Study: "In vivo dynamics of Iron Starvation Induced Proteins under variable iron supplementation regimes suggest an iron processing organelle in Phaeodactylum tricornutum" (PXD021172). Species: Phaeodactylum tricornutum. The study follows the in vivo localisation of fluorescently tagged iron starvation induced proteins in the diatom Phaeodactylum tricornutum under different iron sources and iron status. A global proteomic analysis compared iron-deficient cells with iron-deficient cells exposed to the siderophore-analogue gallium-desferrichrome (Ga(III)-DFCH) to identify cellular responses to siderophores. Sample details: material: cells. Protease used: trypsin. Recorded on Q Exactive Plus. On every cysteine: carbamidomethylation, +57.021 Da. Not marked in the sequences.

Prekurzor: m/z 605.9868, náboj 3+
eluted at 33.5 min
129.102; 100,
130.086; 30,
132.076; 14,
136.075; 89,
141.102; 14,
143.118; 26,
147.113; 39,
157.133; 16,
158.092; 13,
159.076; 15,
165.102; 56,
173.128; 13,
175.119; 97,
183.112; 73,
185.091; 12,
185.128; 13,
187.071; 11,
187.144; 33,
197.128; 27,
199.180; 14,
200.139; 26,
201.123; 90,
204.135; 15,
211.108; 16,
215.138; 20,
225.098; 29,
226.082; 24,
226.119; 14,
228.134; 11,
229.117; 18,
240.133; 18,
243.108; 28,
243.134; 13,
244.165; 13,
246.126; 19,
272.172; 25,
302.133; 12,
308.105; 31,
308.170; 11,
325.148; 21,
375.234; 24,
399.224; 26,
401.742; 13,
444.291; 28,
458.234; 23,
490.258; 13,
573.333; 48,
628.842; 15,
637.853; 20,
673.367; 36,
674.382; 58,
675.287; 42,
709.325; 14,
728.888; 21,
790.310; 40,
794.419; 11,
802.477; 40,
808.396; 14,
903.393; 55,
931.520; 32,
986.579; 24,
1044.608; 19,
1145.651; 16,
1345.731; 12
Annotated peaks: 175.119 [y1], 444.291 [y4], 573.333 [y5], 674.382 [y6], 802.477 [y7], 401.742 [y7(2+)], 931.520 [y8], 1044.608 [y9], 1145.651 [y10], 637.853 [y11(2+)], 1345.731 [y12], 673.367 [y12(2+)], 794.419 [y14(2+)], 229.117 [b2], 158.092 [y1-NH3], 628.842 [y11-H2O(2+)], 728.888 [y13-NH3(2+)], 211.108 [b2-H2O], 325.148 [b3-H2O], 201.123 [a2], 302.133 [AET internal], 399.224 [EAVV internal]
Sequences that fit:
1. EVNQAETLEKTEAVVR (confidence 99%)
Modified residues: none
Elemental formula: C76H130N22O29
Calculated monoisotopic mass: 1814.9374 Da
Precursor error: +0.6 ppm
Intensity explained: 37%
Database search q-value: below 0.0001
Protein: ATP-grasp domain-containing protein (PHATRDRAFT_37283, B7G2N1)
Taxon: Phaeodactylum tricornutum
Precursor neutral mass: 1814.939 Da